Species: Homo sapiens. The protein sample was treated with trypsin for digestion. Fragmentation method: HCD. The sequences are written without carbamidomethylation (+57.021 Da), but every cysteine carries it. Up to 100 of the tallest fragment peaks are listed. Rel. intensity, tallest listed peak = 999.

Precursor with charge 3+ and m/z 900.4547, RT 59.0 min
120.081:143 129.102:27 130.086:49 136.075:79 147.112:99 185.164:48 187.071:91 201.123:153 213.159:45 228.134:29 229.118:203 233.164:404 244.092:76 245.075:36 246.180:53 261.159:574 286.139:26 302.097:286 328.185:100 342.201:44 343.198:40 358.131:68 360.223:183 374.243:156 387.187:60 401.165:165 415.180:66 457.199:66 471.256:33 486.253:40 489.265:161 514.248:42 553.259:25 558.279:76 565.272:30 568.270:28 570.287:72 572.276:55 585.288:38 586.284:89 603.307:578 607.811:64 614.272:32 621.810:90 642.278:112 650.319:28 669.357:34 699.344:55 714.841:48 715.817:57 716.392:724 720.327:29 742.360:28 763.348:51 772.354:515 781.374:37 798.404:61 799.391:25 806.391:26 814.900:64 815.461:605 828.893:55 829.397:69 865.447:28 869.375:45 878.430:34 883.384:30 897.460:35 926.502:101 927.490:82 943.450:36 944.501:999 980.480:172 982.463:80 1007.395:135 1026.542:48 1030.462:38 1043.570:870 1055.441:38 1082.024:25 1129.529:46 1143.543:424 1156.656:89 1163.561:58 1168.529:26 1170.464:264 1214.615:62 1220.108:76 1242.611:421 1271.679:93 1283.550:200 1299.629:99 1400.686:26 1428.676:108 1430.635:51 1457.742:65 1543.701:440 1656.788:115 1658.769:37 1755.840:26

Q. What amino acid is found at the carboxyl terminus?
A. K, that is, lysine.

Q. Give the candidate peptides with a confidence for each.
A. LFIYGRDDYVGEDIVEVINENVK, 99%

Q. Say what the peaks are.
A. y1 147.112, y2 246.180, y3 360.223, y4 489.265, y5 603.307, y6 716.392, y7 815.461, y8 944.501, y9 1043.570, y10 1156.656, y11 1271.679, y13 1457.742, y19^2 1082.024, y20^2 1163.561, y21^2 1220.108, b2 261.159, b3 374.243, b7 865.447, b8 980.480, b9 1143.543, b9^2 572.276, b10 1242.611, b10^2 621.810, b11 1299.629, b11^2 650.319, b12 1428.676, b12^2 714.841, b13 1543.701, b13^2 772.354, b14 1656.788, b14^2 828.893, b15 1755.840, b15^2 878.430, y1-18 129.102, y1-17 130.086, y3-17 343.198, y4-18 471.256, y5-17 586.284, y9-17 1026.542, b13-18^2 763.348, a2 233.164, a10 1214.615, a12 1400.686, internal-IV-28 185.164, internal-GE 187.071, internal-DI-28 201.123, internal-IV 213.159, internal-IN 228.134, internal-DI 229.118, internal-NE 244.092, internal-ED 245.075, internal-VGE 286.139, internal-GED 302.097, internal-DIV 328.185, internal-IVE 342.201, internal-VGED 401.165, internal-GEDI 415.180, internal-NENV 457.199, immonium F 120.081, immonium Y 136.075, b14^2 isotope 829.397

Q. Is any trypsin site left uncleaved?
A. Missed after R6; count 1.

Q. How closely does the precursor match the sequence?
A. We calculate m/z 900.4569, so the error is -2.5 ppm.

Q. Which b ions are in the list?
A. b2, b3, b7, b8, b9, b10, b11, b12, b13, b14 and b15.